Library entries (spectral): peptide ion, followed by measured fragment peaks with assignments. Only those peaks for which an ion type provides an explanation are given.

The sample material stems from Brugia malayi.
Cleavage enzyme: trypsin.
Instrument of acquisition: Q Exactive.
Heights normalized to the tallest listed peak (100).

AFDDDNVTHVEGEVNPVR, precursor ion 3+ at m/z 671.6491
(102.055, 6) [imm E], (110.071, 23) [imm H], (120.080, 100) [imm F], (158.092, 2) [y(1)-NH3+],
(169.133, 6) [internal PV-CO], (175.118, 11) [y(1)+], (187.070, 2) [internal EG], (191.117, 49) [a(2)+],
(197.128, 5) [internal PV], (201.122, 4) [internal VT], (203.065, 3) [internal DD-CO], (209.139, 4) [internal HV-CO],
(219.112, 14) [b(2)+], (230.076, 4) [internal DN], (231.060, 6) [internal DD], (235.107, 2) [internal FD-CO],
(237.133, 3) [internal HV], (239.113, 6) [internal TH], (263.101, 5) [internal FD], (334.141, 2) [b(3)+],
(338.180, 4) [internal VTH], (346.086, 3) [internal DDD], (354.212, 4) [y(3)-NH3+], (371.238, 9) [y(3)+],
(460.126, 2) [internal DDDN], (485.280, 4) [y(4)+], (568.293, 4) [y(10)++], (584.348, 3) [y(5)+],
(618.815, 5) [y(11)++], (713.392, 2) [y(6)+], (725.369, 4) [y(13)++], (770.413, 10) [y(7)+],
(782.882, 7) [y(14)++], (840.402, 12) [y(15)++], (889.402, 3) [y(16)-NH3++], (897.912, 53) [y(16)++],
(899.456, 19) [y(8)+], (998.522, 13) [y(9)+], (1135.574, 6) [y(10)+], (1236.620, 6) [y(11)+]
How sure: 99%

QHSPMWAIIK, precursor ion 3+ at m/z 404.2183
(101.071, 4) [a(1)+], (104.053, 26) [imm M], (110.071, 28) [imm H], (129.102, 38) [y(1)-H2O+],
(130.086, 26) [y(1)-NH3+], (147.112, 41) [y(1)+], (157.133, 21) [internal AI-CO], (159.091, 100) [imm W],
(185.128, 12) [internal AI], (225.098, 6) [internal HS], (230.128, 10) [internal WA-CO], (248.113, 11) [b(2)-H2O+],
(249.097, 28) [b(2)-NH3+], (258.123, 27) [internal WA], (260.196, 32) [y(2)+], (266.124, 12) [b(2)+],
(307.188, 6) [y(5)-NH3++], (315.700, 3) [y(5)++], (322.150, 5) [internal HSP], (335.145, 10) [b(3)-H2O+],
(336.129, 21) [b(3)-NH3+], (353.155, 11) [b(3)+], (371.206, 9) [internal WAI], (373.279, 8) [y(3)+],
(432.197, 4) [b(4)-H2O+], (433.181, 7) [b(4)-NH3+], (444.316, 26) [y(4)+], (450.208, 7) [b(4)+],
(563.236, 9) [b(5)-H2O+], (564.221, 6) [b(5)-NH3+], (581.249, 10) [b(5)+], (630.395, 21) [y(5)+]
How sure: 99%